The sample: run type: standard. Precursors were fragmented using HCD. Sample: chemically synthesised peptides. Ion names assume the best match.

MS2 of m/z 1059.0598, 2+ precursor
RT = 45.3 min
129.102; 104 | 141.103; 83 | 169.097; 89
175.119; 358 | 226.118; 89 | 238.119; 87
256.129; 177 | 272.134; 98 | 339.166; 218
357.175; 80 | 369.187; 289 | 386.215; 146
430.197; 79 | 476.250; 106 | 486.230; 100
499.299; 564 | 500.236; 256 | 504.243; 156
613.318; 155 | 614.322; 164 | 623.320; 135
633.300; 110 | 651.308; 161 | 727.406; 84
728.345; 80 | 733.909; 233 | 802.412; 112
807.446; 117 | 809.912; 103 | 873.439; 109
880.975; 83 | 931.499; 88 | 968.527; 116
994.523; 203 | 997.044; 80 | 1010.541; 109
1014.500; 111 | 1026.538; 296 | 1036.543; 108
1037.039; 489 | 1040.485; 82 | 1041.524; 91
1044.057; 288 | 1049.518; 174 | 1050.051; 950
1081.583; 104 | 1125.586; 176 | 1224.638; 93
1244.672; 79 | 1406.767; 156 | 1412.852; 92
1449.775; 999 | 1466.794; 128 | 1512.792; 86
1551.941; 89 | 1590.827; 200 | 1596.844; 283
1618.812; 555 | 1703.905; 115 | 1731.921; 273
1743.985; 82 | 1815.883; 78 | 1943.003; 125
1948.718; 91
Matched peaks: y1 at 175.119, y3 at 386.215, y4 at 499.299, y7 at 802.412, y8 at 873.439, y13 at 1466.794, y13^2 at 733.909, y14^2 at 807.446, y15^2 at 880.975, y16^2 at 931.499, y18^2 at 1010.541, b2 at 169.097, b3 at 256.129, b4 at 357.175, b5 at 504.243, b6 at 651.308, b11 at 1244.672, b15 at 1618.812, b15^2 at 809.912, b16 at 1731.921, b18 at 1943.003, y2-NH3 at 272.134, y3-NH3 at 369.187, y10-NH3 at 1125.586, y13-NH3 at 1449.775, y14-NH3 at 1596.844, b3-H2O at 238.119, b4-H2O at 339.166, b5-H2O at 486.230, b6-H2O at 633.300, b11-NH3^2 at 614.322, a2 at 141.103, a5 at 476.250, a6 at 623.320, a15 at 1590.827, a16 at 1703.905, precursor-H2O^2 at 1050.051, internal PQ at 226.118
Best hit: PASTFFPQVLRASSELPNR
Confidence: almost certain, 99%
PTMs: none
Chemical formula: C95H149N27O28
Calculated mass: 2116.1065 Da
Share of listed intensity explained: 69%
Neutral mass: 2116.105 Da
Order not fixed by the main ion series: P7-R11, S13-E15, P17-N18